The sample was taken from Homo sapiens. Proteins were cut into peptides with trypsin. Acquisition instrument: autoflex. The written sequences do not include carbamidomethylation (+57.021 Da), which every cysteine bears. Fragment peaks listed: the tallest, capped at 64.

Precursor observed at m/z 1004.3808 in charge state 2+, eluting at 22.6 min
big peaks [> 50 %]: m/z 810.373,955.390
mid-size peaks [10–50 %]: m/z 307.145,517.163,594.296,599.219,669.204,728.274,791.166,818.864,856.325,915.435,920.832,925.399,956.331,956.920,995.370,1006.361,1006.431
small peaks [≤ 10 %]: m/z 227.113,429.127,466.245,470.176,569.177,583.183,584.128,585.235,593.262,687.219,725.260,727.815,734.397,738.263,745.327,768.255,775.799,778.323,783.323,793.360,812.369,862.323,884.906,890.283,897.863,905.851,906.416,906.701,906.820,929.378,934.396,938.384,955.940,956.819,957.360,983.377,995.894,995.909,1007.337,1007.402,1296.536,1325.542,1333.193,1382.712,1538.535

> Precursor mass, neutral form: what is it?
With 1.00728 as the proton mass, (m/z − 1.00728) × 2 = 2006.747 Da.

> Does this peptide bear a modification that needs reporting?
Yes, it has phosphorylation on S3.

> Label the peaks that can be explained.
307.145 y2, 585.235 y4, 810.373 y6, 925.399 y7, 778.323 y12 2+, 1538.535 b13, 793.360 y6-NH3, 599.219 b6-H3PO4, 728.274 b7-H3PO4, 856.325 b8-H3PO4, 1325.542 b12-H3PO4, 955.390 parent-H3PO4 2+, 995.370 parent-H2O 2+

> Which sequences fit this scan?
#1 LGS[Phospho]DDEEQEDPKDYCK (99%)

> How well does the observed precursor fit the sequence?
The deviation from the calculated m/z of 1004.3799 is +0.9 ppm.

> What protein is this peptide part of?
SRSF protein kinase 3 (SRPK3, Q9UPE1), residues 48 to 63.

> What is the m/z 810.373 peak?
The ion observed at m/z 810.373 is y6. It represents the last 6 residues (PKDYCK), charge 1+.